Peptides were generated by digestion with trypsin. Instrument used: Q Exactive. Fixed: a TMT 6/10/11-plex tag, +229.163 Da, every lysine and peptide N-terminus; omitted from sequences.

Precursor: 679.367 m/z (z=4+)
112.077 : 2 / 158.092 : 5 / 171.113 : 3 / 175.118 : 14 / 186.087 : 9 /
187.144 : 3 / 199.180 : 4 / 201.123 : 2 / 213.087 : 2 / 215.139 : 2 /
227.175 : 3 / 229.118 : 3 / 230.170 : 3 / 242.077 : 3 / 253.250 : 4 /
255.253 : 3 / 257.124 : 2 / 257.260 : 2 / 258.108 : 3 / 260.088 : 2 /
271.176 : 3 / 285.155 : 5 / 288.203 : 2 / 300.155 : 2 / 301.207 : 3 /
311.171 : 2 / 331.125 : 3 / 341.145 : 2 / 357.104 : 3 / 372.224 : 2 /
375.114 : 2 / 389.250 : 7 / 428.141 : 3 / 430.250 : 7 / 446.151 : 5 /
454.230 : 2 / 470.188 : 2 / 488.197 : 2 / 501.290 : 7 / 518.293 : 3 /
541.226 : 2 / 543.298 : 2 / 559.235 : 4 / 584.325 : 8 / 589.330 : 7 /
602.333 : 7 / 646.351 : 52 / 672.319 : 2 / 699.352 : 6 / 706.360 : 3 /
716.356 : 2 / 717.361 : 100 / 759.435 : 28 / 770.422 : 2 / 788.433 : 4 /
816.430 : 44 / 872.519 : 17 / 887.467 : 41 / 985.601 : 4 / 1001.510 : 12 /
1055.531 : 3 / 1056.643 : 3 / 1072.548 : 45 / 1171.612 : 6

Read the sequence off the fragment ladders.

From precursor m/z 679.367 and charge 4+, the neutral mass comes to 2713.439 Da.

The y series goes from the C-terminus, and its starting value is water plus a proton (19.018):
y1 175.118: +156.100 = R
y2 288.203: +113.085 = L/I
y3 389.250: +101.047 = T
y4 518.293: +129.043 = E
y5 589.330: +71.037 = A
y6 646.351: +57.021 = G
y7 759.435: +113.084 = L/I
y8 872.519: +113.084 = L/I
y9 985.601: +113.082 = L/I
y10 1056.643: +71.042 = A
Taking the last y ion from MH+ leaves 1657.80 = an unassigned stretch

Beginning at a proton (1.007), read the b ions from the N-terminus:
b1 301.207: +300.200 = A with the terminal +229.16
b2 430.250: +129.043 = E
b3 501.290: +71.040 = A
b4 602.333: +101.043 = T
b5 717.361: +115.028 = D
b6 816.430: +99.069 = V
b7 887.467: +71.037 = A
b8 1001.510: +114.043 = N
b9 1072.548: +71.038 = A
b10 1171.612: +99.064 = V

Given the precursor mass, the b ion at 1171.612 and the y ion at 1056.643 break bonds that are 487.20 apart: an unassigned stretch

Partial sequence: AEATDVANAV[gap 487.20]ALLLGAETLR. L is written for L/I.

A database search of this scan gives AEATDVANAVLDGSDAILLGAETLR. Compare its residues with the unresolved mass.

487.20 = LDGSD (calculated 487.191)
The whole peptide comes to 2713.434 Da, against 2713.439 measured.

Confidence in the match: very high, 99%
Peaks accounted for:
| m/z | ion |
|---|---|
| 158.092 | y1-NH3 |
| 171.113 | int VA |
| 175.118 | y1 |
| 186.087 | int AN |
| 187.144 | int TL-CO |
| 199.180 | int IL-CO |
| 201.123 | int LD-CO |
| 215.139 | int TL |
| 227.175 | int IL |
| 229.118 | int LD |
| 230.170 | cleaved tag |
| 242.077 | int DGS-H2O |
| 257.124 | int ANA |
| 258.108 | int GAE |
| 260.088 | int DGS |
| 271.176 | y2-NH3 |
| 285.155 | int VAN |
| 288.203 | y2 |
| 300.155 | int DAI |
| 301.207 | b1 |
| 331.125 | int GSDA |
| 372.224 | y3-NH3 |
| 375.114 | int DGSD |
| 389.250 | y3 |
| 430.250 | b2 |
| 501.290 | b3 |
| 518.293 | y4 |
| 584.325 | b4-H2O |
| 589.330 | y5 |
| 602.333 | b4 |
| 646.351 | y6 |
| 699.352 | b5-H2O |
| 717.361 | b5 |
| 759.435 | y7 |
| 788.433 | a6 |
| 816.430 | b6 |
| 872.519 | y8 |
| 887.467 | b7 |
| 985.601 | y9 |
| 1001.510 | b8 |
| 1056.643 | y10 |
| 1072.548 | b9 |
| 1171.612 | b10 |